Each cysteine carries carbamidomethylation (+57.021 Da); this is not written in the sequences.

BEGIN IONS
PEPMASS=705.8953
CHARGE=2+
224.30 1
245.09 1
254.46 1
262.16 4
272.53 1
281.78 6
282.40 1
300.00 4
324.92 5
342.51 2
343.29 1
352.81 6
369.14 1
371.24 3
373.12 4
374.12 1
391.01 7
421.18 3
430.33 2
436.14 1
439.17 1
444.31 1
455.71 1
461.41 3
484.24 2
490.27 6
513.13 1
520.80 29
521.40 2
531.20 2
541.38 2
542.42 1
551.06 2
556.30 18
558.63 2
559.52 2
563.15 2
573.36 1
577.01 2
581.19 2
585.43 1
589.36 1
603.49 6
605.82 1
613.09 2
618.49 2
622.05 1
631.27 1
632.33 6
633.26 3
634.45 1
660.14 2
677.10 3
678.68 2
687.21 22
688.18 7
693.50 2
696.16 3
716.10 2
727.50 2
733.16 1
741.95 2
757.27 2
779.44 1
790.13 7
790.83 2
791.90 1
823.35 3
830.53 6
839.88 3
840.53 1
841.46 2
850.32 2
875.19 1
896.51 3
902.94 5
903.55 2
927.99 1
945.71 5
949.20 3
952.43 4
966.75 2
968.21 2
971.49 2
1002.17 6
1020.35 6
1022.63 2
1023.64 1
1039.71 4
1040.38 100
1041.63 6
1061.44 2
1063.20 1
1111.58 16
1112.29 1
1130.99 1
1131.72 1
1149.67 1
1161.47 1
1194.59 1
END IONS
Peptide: EGLAPINLIVEDK
Match probability: 99%
Monoisotopic mass: 1409.7766 Da | Precursor mass error: -0.4 ppm | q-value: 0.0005 | Precursor neutral mass: 1409.776 Da | Order not shown by the fragments: E1-L3, P5-I6, N7-I9, D12-K13
Peaks accounted for: y2 262.16, b3 300.00, b4 371.24, y3-H2O 373.12, y3 391.01, y4 490.27, y9²⁺ 520.80, y10²⁺ 556.30, b6-H2O 563.15, y7 830.53, y9-H2O 1022.63, y9-H2O iso1 1023.64, y9 1040.38, y10 1111.58

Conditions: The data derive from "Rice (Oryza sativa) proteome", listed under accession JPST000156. The biological material was derived from Oryza sativa. Recorded for this sample: material: undifferentiated cultured cells; extract: tryptic digest; fraction: SCX fraction 1. Protease for the digest: trypsin. Analysis was carried out on LTQ Orbitrap. Low-resolution MS/MS; allow 0.5 m/z on fragment masses.